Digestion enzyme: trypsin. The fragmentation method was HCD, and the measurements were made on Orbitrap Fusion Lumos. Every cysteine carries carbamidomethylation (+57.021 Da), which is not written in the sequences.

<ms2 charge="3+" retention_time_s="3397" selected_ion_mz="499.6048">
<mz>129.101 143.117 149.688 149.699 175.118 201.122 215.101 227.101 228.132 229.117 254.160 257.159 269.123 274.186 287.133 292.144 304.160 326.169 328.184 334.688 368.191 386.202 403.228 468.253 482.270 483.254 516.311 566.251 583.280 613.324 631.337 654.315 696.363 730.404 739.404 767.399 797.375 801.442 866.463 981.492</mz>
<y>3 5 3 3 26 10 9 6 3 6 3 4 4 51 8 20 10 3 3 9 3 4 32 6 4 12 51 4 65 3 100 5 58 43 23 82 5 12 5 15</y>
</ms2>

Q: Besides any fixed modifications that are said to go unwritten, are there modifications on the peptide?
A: None to report.

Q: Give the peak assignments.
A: 175.118: y(1) +R, 304.160: y(2) +E, 403.228: y(3) +V, 516.311: y(4) +L, 631.337: y(5) +D, 730.404: y(6) +V, 801.442: y(7) +A, 254.160: b(2) +PR, 468.253: b(4) +VD, 583.280: b(5) +D, 292.144: b(5)²⁺, 696.363: b(6) +L, 767.399: b(7) +A, 866.463: b(8) +V, 981.492: b(9) +D, 287.133: y(2)-NH3, 386.202: y(3)-NH3, 613.324: y(5)-H2O, 566.251: b(5)-NH3, 739.404: a(7), 201.122: int DL-CO, 215.101: int VD, 229.117: int DL, 328.184: int VDL

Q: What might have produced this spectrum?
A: PRVDDLAVDLVER (firm, 99%)

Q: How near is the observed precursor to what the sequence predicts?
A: Using the theoretical m/z of 499.6071, one obtains an error of -4.6 ppm.